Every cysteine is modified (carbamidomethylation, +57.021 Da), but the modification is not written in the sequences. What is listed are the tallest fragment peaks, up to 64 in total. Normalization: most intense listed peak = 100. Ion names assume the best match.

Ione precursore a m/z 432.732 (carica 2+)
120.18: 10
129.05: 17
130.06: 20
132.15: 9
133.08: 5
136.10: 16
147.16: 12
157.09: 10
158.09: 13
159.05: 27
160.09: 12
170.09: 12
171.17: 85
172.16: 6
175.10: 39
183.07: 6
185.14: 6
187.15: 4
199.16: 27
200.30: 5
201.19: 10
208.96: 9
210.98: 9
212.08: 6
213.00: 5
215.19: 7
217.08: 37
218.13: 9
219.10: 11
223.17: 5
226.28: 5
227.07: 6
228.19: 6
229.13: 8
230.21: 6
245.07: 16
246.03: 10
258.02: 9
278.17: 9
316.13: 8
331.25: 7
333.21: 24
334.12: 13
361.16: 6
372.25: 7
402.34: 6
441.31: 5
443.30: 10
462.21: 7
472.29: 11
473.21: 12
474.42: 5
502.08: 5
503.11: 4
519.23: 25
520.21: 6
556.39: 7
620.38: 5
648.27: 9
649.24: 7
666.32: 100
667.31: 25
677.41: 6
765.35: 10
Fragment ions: 175.10 [y1 +R]; 333.21 [y3 +AS]; 462.21 [y4 +E]; 519.23 [y5 +G]; 666.32 [y6 +F]; 765.35 [y7 +V]; 199.16 [b2 +VV]; 157.09 [y1-H2O]; 158.09 [y1-NH3]; 316.13 [y3-NH3]; 648.27 [y6-H2O]; 171.17 [a2]; 120.18 [Imm-F]; 520.21 [y5 isotope]; 667.31 [y6 isotope]
Ranking:
* VVFGEASR - 0.99
Formula: C38H61N11O12; Matched intensity: 47%; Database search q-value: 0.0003; Taxon: Mycolicibacterium smegmatis

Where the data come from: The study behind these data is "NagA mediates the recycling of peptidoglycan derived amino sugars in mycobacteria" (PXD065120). The sample was obtained from Mycolicibacterium smegmatis. Cells grown in 7H9 to OD600 0.8, lysed by lysozyme, bead-beating and sonication; proteins run briefly on SDS-PAGE, in-gel trypsin digestion; nanoLC on Orbitrap Fusion, HCD, label-free. Experimental condition: material: whole cells; medium: Middlebrook 7H9; time: mid-exponential phase (OD600 0.8); genotype: nagA deletion mutant. The peptides result from digestion with trypsin. The data come from Orbitrap Fusion. Fragment tolerance: 0.5 m/z.